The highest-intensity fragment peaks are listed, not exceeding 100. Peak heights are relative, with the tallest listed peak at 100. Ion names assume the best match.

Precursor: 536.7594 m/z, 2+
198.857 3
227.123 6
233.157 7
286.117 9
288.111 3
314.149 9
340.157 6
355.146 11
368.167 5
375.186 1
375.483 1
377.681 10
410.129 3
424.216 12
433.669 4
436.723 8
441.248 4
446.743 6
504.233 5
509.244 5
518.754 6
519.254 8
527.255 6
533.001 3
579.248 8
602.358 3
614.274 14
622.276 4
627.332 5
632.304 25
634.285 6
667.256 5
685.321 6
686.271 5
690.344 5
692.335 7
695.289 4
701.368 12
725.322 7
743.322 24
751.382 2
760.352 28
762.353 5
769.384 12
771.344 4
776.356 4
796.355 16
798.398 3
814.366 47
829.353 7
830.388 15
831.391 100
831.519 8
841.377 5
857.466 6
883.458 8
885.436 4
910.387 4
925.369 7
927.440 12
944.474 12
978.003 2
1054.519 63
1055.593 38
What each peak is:
mz,ion
504.23,y4
632.30,y5
760.35,y6
831.39,y7
944.47,y8
441.25,b4
769.38,b7
614.27,y5-H2O
743.32,y6-NH3
814.37,y7-NH3
927.44,y8-NH3
424.22,b4-NH3
751.38,b7-H2O
Putative IDs:
1. QIAQQEAER | probable
Error: -24.8 ppm
Share of listed intensity explained: 43%
Cleavages seen: 6 of 8
Source protein: Prohibitin (PDIGIT_LOCUS14069, A0A9W4UQ39)
Measured neutral mass: 1071.504 Da

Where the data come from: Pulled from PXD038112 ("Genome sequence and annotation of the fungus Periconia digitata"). organism=Periconia digitata. Sample conditions: strain: Y3 (CNCM I-4278); material: mycelium. Proteins were proteolysed with trypsin. Instrument: timsTOF Pro.